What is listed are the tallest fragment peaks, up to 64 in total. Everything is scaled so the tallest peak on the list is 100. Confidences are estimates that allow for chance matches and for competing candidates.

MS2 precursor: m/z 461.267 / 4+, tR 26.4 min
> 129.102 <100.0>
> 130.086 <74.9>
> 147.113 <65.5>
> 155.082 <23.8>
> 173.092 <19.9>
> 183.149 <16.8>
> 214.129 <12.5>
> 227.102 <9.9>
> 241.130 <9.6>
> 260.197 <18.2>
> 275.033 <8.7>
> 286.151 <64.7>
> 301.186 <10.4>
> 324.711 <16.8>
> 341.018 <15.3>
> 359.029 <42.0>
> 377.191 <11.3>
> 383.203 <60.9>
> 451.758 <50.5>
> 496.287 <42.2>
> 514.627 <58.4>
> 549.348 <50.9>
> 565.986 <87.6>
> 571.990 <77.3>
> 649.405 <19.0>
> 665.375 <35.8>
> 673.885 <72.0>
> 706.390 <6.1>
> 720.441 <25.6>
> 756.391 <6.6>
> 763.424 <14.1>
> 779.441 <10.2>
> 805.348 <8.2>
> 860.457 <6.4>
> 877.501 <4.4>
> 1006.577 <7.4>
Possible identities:
#1 REPLPSRPLNARPGPGK (high, 90%)
Mods: none | Matched intensity: 61% | Species: Mus musculus | Precursor neutral mass: 1841.039 Da
Fragment annotation:
129.10 y1-18
130.09 y1-17
147.11 y1
155.08 PG internal
227.10 EP internal
286.15 b2
301.19 y3
383.20 b3
496.29 b4
514.63 b14(3+)
565.99 b16(3+)
665.38 y7-17
673.89 y13(2+)
1006.58 y10

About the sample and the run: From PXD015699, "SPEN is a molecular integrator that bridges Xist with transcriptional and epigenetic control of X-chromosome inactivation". Species: Mus musculus. Sample details: material: nuclear extract; extract: GFP-trap immunoprecipitate. Cleaved with trypsin. Precursors were fragmented using HCD; instrument: Q Exactive HF-X.